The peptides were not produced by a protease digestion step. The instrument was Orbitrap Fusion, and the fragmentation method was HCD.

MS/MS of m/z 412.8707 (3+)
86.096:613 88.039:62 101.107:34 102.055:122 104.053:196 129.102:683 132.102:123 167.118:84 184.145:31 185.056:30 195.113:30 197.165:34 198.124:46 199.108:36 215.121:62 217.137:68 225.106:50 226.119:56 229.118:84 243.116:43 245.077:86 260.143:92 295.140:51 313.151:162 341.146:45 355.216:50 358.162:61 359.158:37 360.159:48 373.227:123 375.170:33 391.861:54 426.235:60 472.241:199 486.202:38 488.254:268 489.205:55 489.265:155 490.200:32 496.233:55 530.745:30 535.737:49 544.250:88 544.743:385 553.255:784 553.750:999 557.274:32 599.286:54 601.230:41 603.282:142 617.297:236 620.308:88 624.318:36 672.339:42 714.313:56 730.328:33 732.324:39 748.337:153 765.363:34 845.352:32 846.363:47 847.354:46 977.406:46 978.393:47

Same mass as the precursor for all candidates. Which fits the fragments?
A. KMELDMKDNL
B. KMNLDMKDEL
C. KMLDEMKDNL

The answer is C, KMLDEMKDNL. b and y ions that find a matching peak: 8 for A, 3 for B and 10 for C.

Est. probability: 99%
Peak assignments:
553.255: b9^2+
86.096: Imm-L/I
544.743: b9-NH3^2+
488.254: b4
617.297: b5
472.241: y4-NH3
104.053: Imm-M
489.265: y4
748.337: b6
603.282: y5-NH3
132.102: y1
373.227: b3
102.055: Imm-E
260.143: b2
544.250: b9-H2O^2+
620.308: y5
245.077: internal DE
229.118: y2-NH3
88.039: Imm-D
358.162: internal LDE
489.205: internal MLDE
496.233: b8^2+
599.286: b5-H2O
355.216: b3-H2O
360.159: internal MLD
846.363: y7-H2O
847.354: y7-NH3
243.116: b2-NH3
732.324: y6-NH3
101.107: a1
375.170: internal MKD
730.328: b6-H2O